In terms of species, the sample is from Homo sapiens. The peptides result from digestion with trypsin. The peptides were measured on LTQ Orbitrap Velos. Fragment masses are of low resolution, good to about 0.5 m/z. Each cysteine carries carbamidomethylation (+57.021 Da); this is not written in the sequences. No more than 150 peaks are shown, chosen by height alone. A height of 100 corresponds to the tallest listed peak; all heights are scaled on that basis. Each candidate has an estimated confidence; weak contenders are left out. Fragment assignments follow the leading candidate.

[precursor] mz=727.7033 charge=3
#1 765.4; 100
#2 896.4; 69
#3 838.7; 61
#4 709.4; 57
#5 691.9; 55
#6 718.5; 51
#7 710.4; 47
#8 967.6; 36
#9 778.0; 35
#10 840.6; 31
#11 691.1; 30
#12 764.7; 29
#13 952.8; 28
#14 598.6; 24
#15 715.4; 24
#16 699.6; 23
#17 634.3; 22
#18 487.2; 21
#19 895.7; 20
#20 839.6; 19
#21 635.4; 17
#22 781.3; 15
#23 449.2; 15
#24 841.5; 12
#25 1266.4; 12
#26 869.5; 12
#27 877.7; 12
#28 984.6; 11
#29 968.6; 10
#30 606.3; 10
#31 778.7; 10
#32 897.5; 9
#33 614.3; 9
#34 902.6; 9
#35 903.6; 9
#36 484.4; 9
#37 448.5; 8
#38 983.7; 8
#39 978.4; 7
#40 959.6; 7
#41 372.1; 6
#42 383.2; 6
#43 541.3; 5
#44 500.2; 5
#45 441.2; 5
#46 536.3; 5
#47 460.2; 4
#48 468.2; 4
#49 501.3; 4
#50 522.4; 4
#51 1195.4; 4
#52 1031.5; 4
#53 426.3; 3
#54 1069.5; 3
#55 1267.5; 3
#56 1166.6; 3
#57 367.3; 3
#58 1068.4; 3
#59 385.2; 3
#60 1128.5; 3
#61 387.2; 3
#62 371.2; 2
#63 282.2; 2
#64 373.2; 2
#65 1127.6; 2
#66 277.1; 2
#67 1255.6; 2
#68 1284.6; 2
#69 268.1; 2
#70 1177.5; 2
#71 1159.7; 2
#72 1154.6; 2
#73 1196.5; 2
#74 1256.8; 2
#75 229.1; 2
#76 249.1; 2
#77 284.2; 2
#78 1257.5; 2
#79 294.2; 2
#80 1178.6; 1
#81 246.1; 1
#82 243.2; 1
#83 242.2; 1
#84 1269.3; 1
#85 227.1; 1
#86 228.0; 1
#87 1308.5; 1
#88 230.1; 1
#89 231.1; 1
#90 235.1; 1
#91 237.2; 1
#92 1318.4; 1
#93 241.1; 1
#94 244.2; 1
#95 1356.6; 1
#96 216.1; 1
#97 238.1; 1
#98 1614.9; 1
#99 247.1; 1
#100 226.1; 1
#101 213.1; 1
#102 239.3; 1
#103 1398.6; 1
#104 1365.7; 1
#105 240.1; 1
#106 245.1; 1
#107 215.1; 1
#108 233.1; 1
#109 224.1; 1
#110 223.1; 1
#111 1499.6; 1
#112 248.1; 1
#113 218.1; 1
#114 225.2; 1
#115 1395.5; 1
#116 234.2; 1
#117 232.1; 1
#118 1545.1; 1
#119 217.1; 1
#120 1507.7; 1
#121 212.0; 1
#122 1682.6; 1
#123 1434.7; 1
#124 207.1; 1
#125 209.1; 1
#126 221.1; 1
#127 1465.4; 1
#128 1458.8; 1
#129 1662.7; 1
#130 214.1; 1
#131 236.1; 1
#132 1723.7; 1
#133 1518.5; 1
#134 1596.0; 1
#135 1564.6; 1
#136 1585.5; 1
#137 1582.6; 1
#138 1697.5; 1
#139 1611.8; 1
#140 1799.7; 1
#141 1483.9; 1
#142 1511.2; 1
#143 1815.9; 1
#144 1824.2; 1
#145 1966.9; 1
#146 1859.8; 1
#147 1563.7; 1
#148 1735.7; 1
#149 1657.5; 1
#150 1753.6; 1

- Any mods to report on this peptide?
  Yes. To be listed: a SILAC label on K11 and a heavy SILAC label on R17.

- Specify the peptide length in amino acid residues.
  17 residues.

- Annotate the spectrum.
  282.2 (y2 +TR[Label:13C(6)]), 765.4 (y6), 383.2 (y6²⁺), 449.2 (y7²⁺ +K[Label:2H(4)]), 541.3 (y9²⁺ +IA), 691.9 (y11²⁺ +WD), 838.7 (y13²⁺ +FF), 896.4 (y14²⁺ +D), 952.8 (y15²⁺ +L), 277.1 (b2 +EF), 1284.6 (b10), 522.4 (y4-NH3), 372.1 (b3-H2O), 487.2 (b4-H2O), 781.3 (b6-H2O), 1266.4 (b10-H2O), 634.3 (b5-H2O or b10-H2O²⁺), 373.2 (b3-H2O 13C), 1267.5 (b10-H2O 13C)

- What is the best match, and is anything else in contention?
  EFLDFFWDIAK[Label:2H(4)]PEQETR[Label:13C(6)]
Reliability: 99%